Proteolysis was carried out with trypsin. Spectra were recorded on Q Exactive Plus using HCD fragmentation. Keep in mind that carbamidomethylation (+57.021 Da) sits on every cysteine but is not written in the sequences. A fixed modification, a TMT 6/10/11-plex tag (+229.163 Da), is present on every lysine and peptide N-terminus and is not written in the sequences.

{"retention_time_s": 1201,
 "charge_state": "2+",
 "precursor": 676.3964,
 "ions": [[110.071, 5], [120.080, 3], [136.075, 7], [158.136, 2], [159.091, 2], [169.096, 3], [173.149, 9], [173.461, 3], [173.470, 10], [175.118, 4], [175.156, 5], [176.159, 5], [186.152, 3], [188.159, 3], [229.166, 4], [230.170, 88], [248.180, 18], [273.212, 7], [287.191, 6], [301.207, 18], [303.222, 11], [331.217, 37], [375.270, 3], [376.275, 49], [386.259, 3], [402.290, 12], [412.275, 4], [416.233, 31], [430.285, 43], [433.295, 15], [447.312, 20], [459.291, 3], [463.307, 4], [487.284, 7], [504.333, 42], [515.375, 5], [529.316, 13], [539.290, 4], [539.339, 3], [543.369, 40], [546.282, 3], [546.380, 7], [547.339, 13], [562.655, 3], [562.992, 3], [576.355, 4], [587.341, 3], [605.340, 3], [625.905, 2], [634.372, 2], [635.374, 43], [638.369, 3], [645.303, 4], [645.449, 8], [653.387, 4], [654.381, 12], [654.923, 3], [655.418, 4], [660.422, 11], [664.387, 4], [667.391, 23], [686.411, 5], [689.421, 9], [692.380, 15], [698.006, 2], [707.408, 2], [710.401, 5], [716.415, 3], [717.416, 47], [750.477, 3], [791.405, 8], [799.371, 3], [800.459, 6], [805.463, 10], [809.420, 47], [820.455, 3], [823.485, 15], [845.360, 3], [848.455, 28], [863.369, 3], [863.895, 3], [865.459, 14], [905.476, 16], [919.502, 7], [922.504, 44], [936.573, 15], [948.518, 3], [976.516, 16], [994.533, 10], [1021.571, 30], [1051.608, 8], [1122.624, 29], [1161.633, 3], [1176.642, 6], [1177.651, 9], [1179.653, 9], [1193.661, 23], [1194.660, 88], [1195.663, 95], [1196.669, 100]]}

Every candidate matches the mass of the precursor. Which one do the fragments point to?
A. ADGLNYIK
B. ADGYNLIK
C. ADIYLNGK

Answer C: ADIYLNGK. Tally of matched b and y ions: 6 for A, 6 for B and 12 for C.

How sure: 0.90
Annotated peaks: 136.075 imm(Y), 230.170 tag ion, 273.212 a1, 301.207 b1, 376.275 y1, 416.233 b2, 433.295 y2, 529.316 b3, 547.339 y3, 660.422 y4, 664.387 a4, 667.391 p-18^2, 692.380 b4, 805.463 b5, 823.485 y5, 919.502 b6, 936.573 y6